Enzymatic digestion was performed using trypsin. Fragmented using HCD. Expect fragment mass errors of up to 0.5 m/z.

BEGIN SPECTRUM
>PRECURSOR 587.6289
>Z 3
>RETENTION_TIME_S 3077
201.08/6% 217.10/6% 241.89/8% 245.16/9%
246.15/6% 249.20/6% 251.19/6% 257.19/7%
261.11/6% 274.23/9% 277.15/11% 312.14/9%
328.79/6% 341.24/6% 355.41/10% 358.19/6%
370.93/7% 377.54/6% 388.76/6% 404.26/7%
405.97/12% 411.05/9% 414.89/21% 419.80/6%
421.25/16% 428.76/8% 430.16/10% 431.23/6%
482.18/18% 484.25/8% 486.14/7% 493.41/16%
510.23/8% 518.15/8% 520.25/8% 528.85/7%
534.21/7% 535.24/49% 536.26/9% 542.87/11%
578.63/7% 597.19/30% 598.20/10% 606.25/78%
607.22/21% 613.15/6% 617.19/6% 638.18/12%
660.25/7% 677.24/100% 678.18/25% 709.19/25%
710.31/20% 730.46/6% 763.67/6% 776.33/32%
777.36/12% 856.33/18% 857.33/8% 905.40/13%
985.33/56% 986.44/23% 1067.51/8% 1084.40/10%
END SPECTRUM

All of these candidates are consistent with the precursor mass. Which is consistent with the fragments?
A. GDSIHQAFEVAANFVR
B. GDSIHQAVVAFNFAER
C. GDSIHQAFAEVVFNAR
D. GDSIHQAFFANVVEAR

A; GDSIHQAFEVAANFVR. Number of matched b and y ions: 19 for A, 5 for B, 11 for C and 8 for D.

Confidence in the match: 99%
Annotated peaks: 241.89 b3-H2O; 274.23 y2; 355.41 b7++; 388.76 y7++; 421.25 y3; 428.76 b8++; 482.18 a5; 484.25 b9-H2O++; 493.41 b9++; 510.23 b5; 535.24 y4; 536.26 y4 isotope; 542.87 b10++; 606.25 y5; 607.22 y5 isotope; 617.19 y11-H2O++; 638.18 b6; 660.25 y6-NH3; 677.24 y6; 678.18 y6 isotope; 709.19 b7; 776.33 y7; 777.36 y7 isotope; 856.33 b8; 857.33 b8 isotope; 905.40 y8; 985.33 b9; 986.44 b9 isotope; 1084.40 b10